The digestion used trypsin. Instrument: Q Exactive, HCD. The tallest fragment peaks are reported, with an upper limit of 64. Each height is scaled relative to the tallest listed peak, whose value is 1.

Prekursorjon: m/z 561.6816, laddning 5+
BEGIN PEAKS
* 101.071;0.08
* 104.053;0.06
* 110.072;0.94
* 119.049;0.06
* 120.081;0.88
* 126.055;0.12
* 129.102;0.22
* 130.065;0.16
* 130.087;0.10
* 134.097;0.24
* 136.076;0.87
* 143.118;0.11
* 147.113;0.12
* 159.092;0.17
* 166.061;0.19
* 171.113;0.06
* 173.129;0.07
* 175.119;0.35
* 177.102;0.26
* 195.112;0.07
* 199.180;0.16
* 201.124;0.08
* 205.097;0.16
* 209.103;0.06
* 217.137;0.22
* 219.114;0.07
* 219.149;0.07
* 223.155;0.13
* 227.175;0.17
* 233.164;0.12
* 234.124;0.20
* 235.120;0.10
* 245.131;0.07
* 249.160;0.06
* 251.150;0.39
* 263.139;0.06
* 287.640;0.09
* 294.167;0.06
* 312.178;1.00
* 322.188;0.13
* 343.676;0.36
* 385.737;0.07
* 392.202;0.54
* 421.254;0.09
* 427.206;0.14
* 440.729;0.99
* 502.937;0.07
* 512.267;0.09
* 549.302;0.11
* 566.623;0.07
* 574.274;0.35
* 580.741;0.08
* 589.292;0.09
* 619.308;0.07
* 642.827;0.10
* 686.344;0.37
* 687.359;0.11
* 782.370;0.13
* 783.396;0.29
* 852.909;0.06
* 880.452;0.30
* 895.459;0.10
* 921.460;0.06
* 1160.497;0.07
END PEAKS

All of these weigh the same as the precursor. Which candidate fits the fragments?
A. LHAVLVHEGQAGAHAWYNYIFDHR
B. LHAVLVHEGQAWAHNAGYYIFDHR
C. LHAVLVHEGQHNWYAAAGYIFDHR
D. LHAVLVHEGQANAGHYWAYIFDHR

The answer is D. Ion matches (b and y): 10 for A, 10 for B, 10 for C and 13 for D.

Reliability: very strong
Fragment assignments: 101.07 immonium Q; 110.07 immonium H; 120.08 immonium F; 136.08 immonium Y; 143.12 int AV-CO; 159.09 immonium W; 171.11 int AV; 175.12 y(1); 209.10 int HA; 223.16 a(2); 251.15 b(2); 287.64 y(4)++; 294.17 y(2)-H2O; 312.18 y(2); 322.19 b(3); 385.74 b(7)++; 421.25 b(4); 427.21 y(3); 512.27 b(15)+++; 566.62 b(16)+++; 574.27 y(4); 687.36 y(5); 921.46 y(7)